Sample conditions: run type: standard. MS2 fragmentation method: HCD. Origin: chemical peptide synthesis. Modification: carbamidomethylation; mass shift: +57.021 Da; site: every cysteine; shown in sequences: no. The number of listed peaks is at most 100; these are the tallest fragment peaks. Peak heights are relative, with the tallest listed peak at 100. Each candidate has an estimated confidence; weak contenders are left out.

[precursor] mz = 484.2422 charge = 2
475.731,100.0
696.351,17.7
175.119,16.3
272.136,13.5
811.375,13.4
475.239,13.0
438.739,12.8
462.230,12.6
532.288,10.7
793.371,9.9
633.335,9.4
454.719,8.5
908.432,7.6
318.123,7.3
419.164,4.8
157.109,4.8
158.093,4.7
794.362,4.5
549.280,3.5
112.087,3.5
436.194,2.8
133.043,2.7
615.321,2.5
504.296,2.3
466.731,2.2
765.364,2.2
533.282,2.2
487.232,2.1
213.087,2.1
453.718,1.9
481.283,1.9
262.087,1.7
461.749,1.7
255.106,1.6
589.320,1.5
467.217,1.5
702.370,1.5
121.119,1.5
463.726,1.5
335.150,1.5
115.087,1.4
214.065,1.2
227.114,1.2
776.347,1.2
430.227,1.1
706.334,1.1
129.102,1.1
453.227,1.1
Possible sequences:
1) RDFITCR (99%)
Modifications: only the fixed ones
Formula: C40H66N14O12S
Theoretical neutral mass: 966.4705 Da
Matched intensity: 75%
Residues the ladder does not order: none
What each peak is: 175.119 -> y1; 335.150 -> y2; 436.194 -> y3; 549.280 -> y4; 696.351 -> y5; 811.375 -> y6; 272.136 -> b2; 532.288 -> b4; 633.335 -> b5; 793.371 -> b6; 157.109 -> y1-H2O; 158.093 -> y1-NH3; 318.123 -> y2-NH3; 255.106 -> b2-NH3; 615.321 -> b5-H2O; 776.347 -> b6-NH3; 504.296 -> a4; 475.239 -> parent-H2O^2; 475.731 -> parent-NH3^2; 262.087 -> TC internal; 112.087 -> imm R-NH3; 133.043 -> imm C(cam)